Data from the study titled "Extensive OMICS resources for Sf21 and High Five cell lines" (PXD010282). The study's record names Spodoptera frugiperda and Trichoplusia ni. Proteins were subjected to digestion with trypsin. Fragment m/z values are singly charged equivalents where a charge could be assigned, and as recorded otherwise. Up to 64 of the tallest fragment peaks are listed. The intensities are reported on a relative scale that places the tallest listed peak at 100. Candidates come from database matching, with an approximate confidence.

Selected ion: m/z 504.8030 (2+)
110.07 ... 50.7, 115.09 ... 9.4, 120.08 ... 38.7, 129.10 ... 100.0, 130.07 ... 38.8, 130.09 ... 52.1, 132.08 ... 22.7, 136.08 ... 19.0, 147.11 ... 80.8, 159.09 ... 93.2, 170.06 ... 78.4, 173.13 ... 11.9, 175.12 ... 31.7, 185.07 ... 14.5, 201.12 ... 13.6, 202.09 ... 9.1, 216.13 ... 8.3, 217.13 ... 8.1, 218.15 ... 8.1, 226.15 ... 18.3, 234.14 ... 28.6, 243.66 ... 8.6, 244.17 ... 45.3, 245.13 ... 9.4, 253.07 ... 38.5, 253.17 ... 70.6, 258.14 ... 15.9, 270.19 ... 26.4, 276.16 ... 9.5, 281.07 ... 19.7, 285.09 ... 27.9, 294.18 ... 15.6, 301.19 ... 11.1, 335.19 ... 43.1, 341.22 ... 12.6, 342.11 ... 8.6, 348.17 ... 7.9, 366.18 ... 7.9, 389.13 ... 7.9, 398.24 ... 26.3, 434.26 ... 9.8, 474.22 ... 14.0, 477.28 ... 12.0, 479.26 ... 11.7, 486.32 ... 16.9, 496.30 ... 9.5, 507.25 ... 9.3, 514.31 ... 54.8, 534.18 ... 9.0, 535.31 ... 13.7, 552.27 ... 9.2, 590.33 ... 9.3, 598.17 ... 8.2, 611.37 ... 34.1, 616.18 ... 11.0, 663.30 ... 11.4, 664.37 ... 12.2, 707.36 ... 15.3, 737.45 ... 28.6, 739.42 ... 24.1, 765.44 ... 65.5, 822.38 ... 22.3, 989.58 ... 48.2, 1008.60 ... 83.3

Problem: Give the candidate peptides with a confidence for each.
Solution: LRPFPPGPK
Conf.: near certain, 99%

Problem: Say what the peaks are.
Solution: 120.08 [F immonium] | 129.10 [y1-H2O] | 130.09 [y1-NH3] | 147.11 [y1] | 226.15 [y2-H2O] | 244.17 [y2] | 253.17 [b2-NH3] | 270.19 [b2] | 301.19 [y3] | 398.24 [y4] | 486.32 [a4] | 514.31 [b4] | 611.37 [b5] | 737.45 [a7] | 739.42 [y7] | 765.44 [b7] | 1008.60 [parent]

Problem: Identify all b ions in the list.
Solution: b2, b4, b5 and b7.

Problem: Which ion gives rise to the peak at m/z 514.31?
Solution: At m/z 514.31: b4, corresponding to the first 4 residues (LRPF), charge 1+.

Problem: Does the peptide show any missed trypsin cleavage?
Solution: Zero.